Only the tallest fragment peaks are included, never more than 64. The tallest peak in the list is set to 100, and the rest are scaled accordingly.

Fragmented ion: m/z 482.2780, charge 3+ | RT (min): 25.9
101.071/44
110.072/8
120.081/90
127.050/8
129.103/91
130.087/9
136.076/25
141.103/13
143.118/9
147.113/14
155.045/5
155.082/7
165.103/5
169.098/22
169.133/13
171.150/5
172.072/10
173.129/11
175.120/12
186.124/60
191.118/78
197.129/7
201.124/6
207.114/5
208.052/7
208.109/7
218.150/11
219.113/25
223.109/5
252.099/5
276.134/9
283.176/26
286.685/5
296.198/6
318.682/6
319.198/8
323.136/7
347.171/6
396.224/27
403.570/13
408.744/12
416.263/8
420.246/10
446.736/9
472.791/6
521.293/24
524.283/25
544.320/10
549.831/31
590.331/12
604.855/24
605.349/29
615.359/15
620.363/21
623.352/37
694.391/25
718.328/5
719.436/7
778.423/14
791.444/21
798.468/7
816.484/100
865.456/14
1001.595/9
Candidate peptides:
#1 AFQPGKPVVTTTAK (0.99)
Monoisotopic mass: 1443.8086 Da; Share of listed intensity explained: 66%; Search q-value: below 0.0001; Neutral mass: 1443.812 Da; Order taken from the database: A1-F2
Peak labels: 101.071 [imm. Q], 120.081 [imm. F], 129.103 [y1-H2O], 130.087 [y1-NH3], 147.113 [y1], 155.082 [internal PG], 169.133 [internal PV-CO], 186.124 [internal GK], 191.118 [a2], 197.129 [internal PV], 201.124 [y2-NH3], 218.150 [y2], 219.113 [b2], 276.134 [internal FQ], 283.176 [internal PGK], 296.198 [internal PVV], 319.198 [y3], 347.171 [b3], 408.744 [y8++], 420.246 [y4], 472.791 [y9++], 521.293 [y5], 549.831 [y11++], 604.855 [y12-H2O++], 605.349 [y12-NH3++], 620.363 [y6], 719.436 [y7], 798.468 [y8-H2O], 816.484 [y8], 1001.595 [y10]

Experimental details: The sample material stems from Burkholderia sp. H5.7(2011). Digestion protease: trypsin. The mass spectrometer used for acquisition was Q Exactive.